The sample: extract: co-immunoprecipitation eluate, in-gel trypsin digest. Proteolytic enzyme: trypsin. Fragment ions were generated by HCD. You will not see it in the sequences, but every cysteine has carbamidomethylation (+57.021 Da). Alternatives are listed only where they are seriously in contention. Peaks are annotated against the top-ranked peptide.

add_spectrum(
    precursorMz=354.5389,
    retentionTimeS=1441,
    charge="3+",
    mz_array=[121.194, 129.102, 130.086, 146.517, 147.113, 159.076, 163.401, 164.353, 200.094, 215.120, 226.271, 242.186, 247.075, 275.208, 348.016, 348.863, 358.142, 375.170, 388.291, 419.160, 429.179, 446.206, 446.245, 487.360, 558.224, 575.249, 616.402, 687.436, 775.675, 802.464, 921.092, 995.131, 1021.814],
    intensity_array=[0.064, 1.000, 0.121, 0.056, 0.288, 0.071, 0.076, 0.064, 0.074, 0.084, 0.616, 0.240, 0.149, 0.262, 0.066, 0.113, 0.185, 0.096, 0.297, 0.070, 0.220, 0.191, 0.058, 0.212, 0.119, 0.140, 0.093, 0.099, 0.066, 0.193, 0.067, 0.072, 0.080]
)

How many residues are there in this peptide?
9 residues long.

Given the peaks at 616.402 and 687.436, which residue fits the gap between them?
The gap equals 71.034 and corresponds to alanine (A), which has a residue mass of 71.037.

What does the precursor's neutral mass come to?
1060.595 Da [(m/z − 1.00728) × 3].

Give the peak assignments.
147.113 (y1 +K), 275.208 (y2 +K), 388.291 (y3 +L), 487.360 (y4 +V), 616.402 (y5 +E), 687.436 (y6 +A), 802.464 (y7 +D), 375.170 (b3 +KMD), 446.206 (b4 +A), 575.249 (b5 +E), 129.102 (y1-H2O), 130.086 (y1-NH3), 358.142 (b3-NH3), 429.179 (b4-NH3), 558.224 (b5-NH3), 348.863 (precursor-NH3(3+)), 242.186 (internal LK), 247.075 (internal MD)

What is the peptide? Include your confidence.
KMDAEVLKK - 0.99

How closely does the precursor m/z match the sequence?
Calc. m/z 354.5390, error -0.2 ppm.

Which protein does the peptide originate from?
Large ribosomal subunit protein uL18 C-terminal eukaryotes domain-containing protein (CHLRE_14g621450v5, A8HP55, Chlamydomonas reinhardtii), residues 189 to 197.